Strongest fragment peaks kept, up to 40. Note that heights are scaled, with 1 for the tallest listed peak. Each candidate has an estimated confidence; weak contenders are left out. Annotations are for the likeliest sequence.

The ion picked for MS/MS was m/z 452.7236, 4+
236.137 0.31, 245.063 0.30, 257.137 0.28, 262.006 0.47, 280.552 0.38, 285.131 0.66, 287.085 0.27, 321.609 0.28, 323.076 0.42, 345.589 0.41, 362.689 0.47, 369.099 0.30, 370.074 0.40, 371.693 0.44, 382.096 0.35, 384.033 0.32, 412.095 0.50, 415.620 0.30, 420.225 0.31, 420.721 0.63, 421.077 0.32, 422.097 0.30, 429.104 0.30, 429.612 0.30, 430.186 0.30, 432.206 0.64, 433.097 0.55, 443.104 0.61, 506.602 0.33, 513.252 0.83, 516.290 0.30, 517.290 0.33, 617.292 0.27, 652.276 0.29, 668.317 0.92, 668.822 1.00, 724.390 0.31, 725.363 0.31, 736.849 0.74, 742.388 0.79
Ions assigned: 742.388 = b7+; 371.693 = b7++; 420.225 = b8++; 513.252 = b10++; 668.317 = b12++; 736.849 = b13++; 725.363 = b7-NH3+; 362.689 = b7-H2O++; 668.822 = b12++ isotope
Hits:
- GDRGIKDPEGYFHFIG: probable, 90%
Elemental formula: C83H118N22O24 | Monoisotopic mass: 1806.8689 Da | Matched intensity: 33% | Protein match: Acyl-coenzyme A synthetase ACSM2, mitochondrial (Acsm2, Q8K0L3) | Protein positions: 446-461 | Protein's organism: Mus musculus | Measured neutral mass: 1806.865 Da | Residues whose order the peaks leave open: G1-D7, E9-G10, Y11-F12, F14-G16

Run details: The sample material stems from Mus musculus. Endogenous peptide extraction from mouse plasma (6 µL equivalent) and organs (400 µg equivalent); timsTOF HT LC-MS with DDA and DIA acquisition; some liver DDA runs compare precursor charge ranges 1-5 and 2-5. These are peptides measured without any protease digest. Instrument = timsTOF HT.